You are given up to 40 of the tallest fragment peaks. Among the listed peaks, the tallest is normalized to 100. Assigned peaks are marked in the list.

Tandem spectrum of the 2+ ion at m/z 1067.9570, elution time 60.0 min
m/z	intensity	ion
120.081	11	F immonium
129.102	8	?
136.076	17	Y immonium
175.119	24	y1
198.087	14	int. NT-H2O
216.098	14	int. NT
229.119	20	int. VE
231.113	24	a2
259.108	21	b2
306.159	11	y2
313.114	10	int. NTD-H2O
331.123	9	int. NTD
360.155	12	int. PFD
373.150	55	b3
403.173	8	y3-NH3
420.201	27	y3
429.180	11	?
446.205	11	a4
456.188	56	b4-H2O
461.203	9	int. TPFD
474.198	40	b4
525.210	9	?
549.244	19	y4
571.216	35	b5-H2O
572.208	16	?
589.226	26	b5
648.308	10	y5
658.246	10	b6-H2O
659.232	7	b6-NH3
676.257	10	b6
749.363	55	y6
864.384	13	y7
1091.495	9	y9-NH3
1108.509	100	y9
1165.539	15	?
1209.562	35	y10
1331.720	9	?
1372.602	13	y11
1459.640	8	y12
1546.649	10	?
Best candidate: [-17.0265]-QFNTDSSYTPFDTVENMR
Reliability: 99%
Other candidates: -
Modifications: cyclisation to pyroglutamate on the N-terminus
Chemical formula: C92H131N23O34S
Precursor error: +2.1 ppm
Matched intensity: 91%
Bonds covered: 15 of 17
Neutral mass: 2133.899 Da
Stretches of unproven order: Q1-F2, P10-F11

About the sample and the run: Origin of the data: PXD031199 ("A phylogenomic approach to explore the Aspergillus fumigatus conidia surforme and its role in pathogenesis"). Recorded for this sample: material: conidial surface peptides (trypsin shaving); medium: potato dextrose agar. The proteins underwent trypsin digestion. What were the spectra measured on? Q Exactive HF.